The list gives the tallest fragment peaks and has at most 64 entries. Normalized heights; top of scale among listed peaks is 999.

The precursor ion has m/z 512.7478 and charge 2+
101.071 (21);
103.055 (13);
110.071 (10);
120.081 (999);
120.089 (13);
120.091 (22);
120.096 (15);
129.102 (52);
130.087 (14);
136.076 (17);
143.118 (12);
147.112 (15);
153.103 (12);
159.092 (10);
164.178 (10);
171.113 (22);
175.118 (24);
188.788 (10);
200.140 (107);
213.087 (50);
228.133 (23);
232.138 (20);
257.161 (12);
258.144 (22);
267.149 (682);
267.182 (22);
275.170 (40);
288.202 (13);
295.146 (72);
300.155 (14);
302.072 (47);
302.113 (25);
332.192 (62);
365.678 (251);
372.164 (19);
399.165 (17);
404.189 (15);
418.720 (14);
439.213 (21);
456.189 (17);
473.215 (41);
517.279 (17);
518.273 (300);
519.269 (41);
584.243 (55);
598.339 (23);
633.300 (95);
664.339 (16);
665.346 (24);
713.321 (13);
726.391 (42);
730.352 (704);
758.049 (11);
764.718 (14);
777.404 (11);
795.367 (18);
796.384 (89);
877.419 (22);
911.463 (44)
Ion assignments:
* 147.112 = y1 +K
* 275.170 = y2 +Q
* 332.192 = y3 +G
* 518.273 = y4 +W
* 633.300 = y5 +D
* 730.352 = y6 +P
* 365.678 = y6²⁺
* 877.419 = y7 +F
* 439.213 = y7²⁺
* 295.146 = b2 +FF
* 129.102 = y1-H2O
* 130.087 = y1-NH3
* 257.161 = y2-H2O
* 258.144 = y2-NH3
* 713.321 = y6-NH3
* 267.149 = a2
* 213.087 = int. PD
* 302.113 = int. DW
* 372.164 = int. WGQ
* 399.165 = int. PDW
* 456.189 = int. PDWG
* 584.243 = int. PDWGQ
* 101.071 = imm(Q)
* 120.081 = imm(F)
* 159.092 = imm(W)
Possible identities:
- FFPDWGQK - 0.99
Modifications: none; Chemical formula: C51H65N11O12; Calculated mass: 1023.4814 Da; Share of listed intensity explained: 81%; Cleavages seen: 7 of 7; Measured neutral mass: 1023.481 Da; Residues whose order the peaks leave open: none

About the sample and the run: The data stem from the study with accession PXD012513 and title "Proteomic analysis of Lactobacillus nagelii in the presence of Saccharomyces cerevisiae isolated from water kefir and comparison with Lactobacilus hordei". Conditions of this sample: organism: Liquorilactobacillus hordei; strain: TMW 1.1822; material: whole culture cells; treatment: none (single culture); time: 10 hour; medium: water kefir medium. Digest: trypsin. Instrument: Q Exactive HF, HCD.